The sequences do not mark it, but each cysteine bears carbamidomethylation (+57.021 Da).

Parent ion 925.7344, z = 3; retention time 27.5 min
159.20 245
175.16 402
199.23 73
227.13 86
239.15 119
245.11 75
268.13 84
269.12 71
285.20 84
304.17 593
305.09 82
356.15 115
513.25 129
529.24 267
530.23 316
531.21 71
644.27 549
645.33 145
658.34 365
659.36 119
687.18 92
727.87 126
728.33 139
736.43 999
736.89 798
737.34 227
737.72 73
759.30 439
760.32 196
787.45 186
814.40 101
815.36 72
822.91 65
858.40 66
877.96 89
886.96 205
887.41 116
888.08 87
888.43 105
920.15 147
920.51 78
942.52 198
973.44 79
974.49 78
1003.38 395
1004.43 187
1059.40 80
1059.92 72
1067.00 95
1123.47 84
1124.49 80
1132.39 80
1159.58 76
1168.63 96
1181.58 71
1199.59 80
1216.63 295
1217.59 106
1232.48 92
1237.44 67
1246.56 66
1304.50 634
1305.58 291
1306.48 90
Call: GAREDDDEDEGDVRGWWEKPEER - almost certain
Modifications: none; Elemental formula: C115H167N35O46; Theoretical neutral mass: 2774.1804 Da; Error: +0.3 ppm; Bonds covered: 16 of 22; Protein: Ocp3 (OCP3, B0F9V8); Location: 125-147; Observed mass: 2774.181 Da; Order not shown by the fragments: G1-R3, E8-D9, G11-D12, V13-R14, P20-E21
Marked peaks:
159.20 245 immonium W
175.16 402 y1
199.23 73 ?
227.13 86 ?
239.15 119 ?
245.11 75 ?
268.13 84 b3-NH3
269.12 71 ?
285.20 84 b3
304.17 593 y2
305.09 82 ?
356.15 115 ?
513.25 129 y4-NH3
529.24 267 b5
530.23 316 y4
531.21 71 y4 13C
644.27 549 b6
645.33 145 b6 13C
658.34 365 y5
659.36 119 y5 13C
687.18 92 ?
727.87 126 y11-NH3^2 or y11-H2O^2
728.33 139 ?
736.43 999 y11^2
736.89 798 ?
737.34 227 ?
737.72 73 ?
759.30 439 b7
760.32 196 b7 13C
787.45 186 y6
814.40 101 ?
815.36 72 ?
822.91 65 ?
858.40 66 ?
877.96 89 y14-H2O^2
886.96 205 y14^2
887.41 116 ?
888.08 87 ?
888.43 105 ?
920.15 147 ?
920.51 78 ?
942.52 198 ?
973.44 79 y7
974.49 78 ?
1003.38 395 b9
1004.43 187 b9 13C
1059.40 80 b18^2
1059.92 72 ?
1067.00 95 ?
1123.47 84 b19^2
1124.49 80 ?
1132.39 80 b10
1159.58 76 y8
1168.63 96 ?
1181.58 71 y19^2
1199.59 80 y9-NH3
1216.63 295 y9
1217.59 106 y9 13C
1232.48 92 ?
1237.44 67 ?
1246.56 66 ?
1304.50 634 b12
1305.58 291 b12 13C
1306.48 90 ?

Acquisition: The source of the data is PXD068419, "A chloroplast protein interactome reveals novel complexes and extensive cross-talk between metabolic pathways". Material from Chlamydomonas reinhardtii was analysed. Recorded for this sample: material: cells; genotype: expressing Venus-3xFLAG-tagged chloroplast protein; treatment: anti-FLAG affinity purification; medium: TP medium, air bubbling, 150 umol photons m-2 s-1 light; extract: FLAG pull-down eluate, in-gel tryptic digest. The protein sample was treated with trypsin for digestion. Spectra from Orbitrap Fusion Lumos. Fragment masses are of low resolution, good to about 0.5 m/z.